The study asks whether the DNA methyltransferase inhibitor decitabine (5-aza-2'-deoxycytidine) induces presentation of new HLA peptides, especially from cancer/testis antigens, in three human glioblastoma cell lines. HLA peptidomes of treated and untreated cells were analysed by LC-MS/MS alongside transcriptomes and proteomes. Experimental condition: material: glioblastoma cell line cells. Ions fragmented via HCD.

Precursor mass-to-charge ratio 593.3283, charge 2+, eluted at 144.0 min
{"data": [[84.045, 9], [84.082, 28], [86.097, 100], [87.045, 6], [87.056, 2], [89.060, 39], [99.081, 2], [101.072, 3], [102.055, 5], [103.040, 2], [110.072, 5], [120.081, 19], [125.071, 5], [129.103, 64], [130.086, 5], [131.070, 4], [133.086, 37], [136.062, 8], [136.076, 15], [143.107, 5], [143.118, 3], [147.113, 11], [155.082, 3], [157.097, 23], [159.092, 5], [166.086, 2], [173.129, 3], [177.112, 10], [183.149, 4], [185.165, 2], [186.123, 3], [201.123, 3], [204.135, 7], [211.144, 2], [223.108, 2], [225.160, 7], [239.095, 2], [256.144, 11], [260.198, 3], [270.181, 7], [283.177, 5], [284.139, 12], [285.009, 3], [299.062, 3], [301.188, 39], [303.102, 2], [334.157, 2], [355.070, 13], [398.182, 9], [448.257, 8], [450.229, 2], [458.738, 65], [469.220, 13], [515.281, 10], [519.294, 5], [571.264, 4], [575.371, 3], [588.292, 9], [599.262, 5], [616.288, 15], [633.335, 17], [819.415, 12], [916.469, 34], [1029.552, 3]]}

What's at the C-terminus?
Lysine, symbol K.

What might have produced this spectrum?
[Carbamyl]-IIPWNAFPGK
Conf.: high

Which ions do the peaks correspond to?
imm(K-NH3) (84.082) | imm(L/I) (86.097) | imm(N) (87.056) | imm(F) (120.081) | a1 (129.103) | y1-NH3 (130.086) | y1 (147.113) | int. PG (155.082) | b1 (157.097) | imm(W) (159.092) | int. IP-CO (183.149) | y2-H2O (186.123) | y2 (204.135) | int. IP (211.144) | int. PW-CO (256.144) | b2 (270.181) | y3-H2O (283.177) | int. PW (284.139) | y3 (301.188) | int. PWN (398.182) | y4 (448.257) | y8-NH3(2+) (450.229) | y8(2+) (458.738) | int. PWNA (469.220) | y9(2+) (515.281) | y5 (519.294) | int. PWNAF (616.288) | y6 (633.335) | y7 (819.415) | y8 (916.469) | y9 (1029.552)

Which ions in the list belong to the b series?
b1 and b2.

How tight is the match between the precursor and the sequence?
Compared with the calculated m/z (593.3244), the error amounts to +6.6 ppm.

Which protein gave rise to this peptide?
Neuronal membrane glycoprotein M6-b (GPM6B, Q13491), residues 194 to 203.